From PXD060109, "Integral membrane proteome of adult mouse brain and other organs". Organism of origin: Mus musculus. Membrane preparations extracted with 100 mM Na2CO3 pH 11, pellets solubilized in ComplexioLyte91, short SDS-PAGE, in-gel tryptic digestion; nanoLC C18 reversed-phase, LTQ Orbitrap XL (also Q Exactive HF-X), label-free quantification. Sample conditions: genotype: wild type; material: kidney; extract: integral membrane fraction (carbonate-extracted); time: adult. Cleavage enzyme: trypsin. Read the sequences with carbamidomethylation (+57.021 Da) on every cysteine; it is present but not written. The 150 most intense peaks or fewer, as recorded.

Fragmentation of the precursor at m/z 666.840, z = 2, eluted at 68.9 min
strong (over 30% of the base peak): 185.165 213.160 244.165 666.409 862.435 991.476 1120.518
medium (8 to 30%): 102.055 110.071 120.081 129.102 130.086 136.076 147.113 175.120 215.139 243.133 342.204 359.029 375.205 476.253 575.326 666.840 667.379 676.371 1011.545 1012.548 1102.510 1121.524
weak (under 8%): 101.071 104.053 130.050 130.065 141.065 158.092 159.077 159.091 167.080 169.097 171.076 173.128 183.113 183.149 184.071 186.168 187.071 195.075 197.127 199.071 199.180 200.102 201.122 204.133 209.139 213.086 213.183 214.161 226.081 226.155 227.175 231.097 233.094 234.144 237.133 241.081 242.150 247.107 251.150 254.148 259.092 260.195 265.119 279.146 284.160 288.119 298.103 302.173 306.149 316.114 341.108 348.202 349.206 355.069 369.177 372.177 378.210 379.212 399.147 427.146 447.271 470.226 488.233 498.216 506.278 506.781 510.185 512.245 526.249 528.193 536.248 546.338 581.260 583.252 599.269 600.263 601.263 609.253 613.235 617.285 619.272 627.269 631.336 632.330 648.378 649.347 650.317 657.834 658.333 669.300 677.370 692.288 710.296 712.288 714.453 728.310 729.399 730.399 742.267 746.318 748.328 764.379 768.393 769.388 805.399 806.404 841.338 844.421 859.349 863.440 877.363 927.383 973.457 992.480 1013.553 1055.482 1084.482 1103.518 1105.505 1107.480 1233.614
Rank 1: VLQ[+0.9840]EGETVTMPK
P(correct): 0.99
Calculated mass: 1331.6643 Da; Matched intensity: 57%; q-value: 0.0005; Species: Mus musculus; Neutral mass: 1331.665 Da; Stretches of unproven order: G5-E6
Fragment annotation:
147.113 → y1
244.165 → y2
375.205 → y3
476.253 → y4
575.326 → y5
676.371 → y6
862.435 → y8
991.476 → y9
1120.518 → y10
1233.614 → y11
213.160 → b2
342.204 → b3
129.102 → y1-H2O
130.086 → y1-NH3
226.155 → y2-H2O
844.421 → y8-H2O
973.457 → y9-H2O
1102.510 → y10-H2O
185.165 → a2
657.834 → p-H2O(2+)
666.840 → p(2+)
159.077 → int EG-CO
173.128 → int TV-CO
183.113 → int TV-H2O
187.071 → int EG
201.122 → int TV
213.086 → int ET-H2O
215.139 → int LQ[+0.9840]-CO
231.097 → int ET
233.094 → int TM
241.081 → int Q[+0.9840]E-H2O
243.133 → int LQ[+0.9840]
259.092 → int Q[+0.9840]E
284.160 → int TVT-H2O
288.119 → int GET
298.103 → int Q[+0.9840]EG-H2O
302.173 → int TVT
316.114 → int Q[+0.9840]EG
372.177 → int LQ[+0.9840]E
102.055 → imm E
104.053 → imm M
186.168 → a2 13C
214.161 → b2 13C
658.333 → p-H2O(2+) 13C
677.370 → y6 13C
863.440 → y8 13C
992.480 → y9 13C
1103.518 → y10-H2O 13C
1121.524 → y10 13C